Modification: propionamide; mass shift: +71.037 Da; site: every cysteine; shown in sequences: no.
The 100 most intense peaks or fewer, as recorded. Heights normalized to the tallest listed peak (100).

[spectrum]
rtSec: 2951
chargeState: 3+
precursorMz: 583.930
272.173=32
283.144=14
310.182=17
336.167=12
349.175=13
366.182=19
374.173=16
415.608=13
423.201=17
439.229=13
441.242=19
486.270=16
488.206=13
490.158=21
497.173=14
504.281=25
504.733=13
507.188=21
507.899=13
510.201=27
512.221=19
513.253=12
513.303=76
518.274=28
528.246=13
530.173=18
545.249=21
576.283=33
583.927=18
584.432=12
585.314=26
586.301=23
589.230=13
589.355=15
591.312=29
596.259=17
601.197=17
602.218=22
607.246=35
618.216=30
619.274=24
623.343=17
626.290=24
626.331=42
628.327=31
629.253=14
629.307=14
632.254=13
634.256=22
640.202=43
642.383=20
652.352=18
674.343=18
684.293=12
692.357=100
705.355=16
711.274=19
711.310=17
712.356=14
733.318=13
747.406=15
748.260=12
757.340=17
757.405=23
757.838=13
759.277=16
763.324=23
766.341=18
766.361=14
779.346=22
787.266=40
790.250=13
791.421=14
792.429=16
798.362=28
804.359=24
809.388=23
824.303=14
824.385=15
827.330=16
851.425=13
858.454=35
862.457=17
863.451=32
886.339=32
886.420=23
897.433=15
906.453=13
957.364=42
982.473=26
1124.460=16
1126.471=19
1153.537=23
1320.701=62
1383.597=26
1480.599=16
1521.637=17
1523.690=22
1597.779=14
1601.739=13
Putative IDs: {"DLHFLMECNHEYK": "very likely, 90%"}
Cleavages seen: 8 of 12; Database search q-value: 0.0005; Protein's organism: Homo sapiens; Stretches of unproven order: D1-L2, M6-E7, C8-N9, Y12-K13
Peak identities:
626.331 b(5)
576.283 y(4)
619.274 y(9)^2
886.420 b(7)
366.182 b(3)
310.182 y(2)
1521.637 y(11)
1124.460 y(8)
507.899 y(11)^3
439.229 y(3)
488.206 y(7)-H2O^2
513.253 b(4)
684.293 y(10)-NH3^2

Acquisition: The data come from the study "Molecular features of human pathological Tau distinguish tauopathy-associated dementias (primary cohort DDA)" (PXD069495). The sample material stems from Homo sapiens. Recorded for this sample: material: cerebral cortex; clinical group: chronic traumatic encephalopathy; extract: sarkosyl-insoluble fraction. Cleavage enzyme: trypsin. The instrument in this experiment was timsTOF Pro.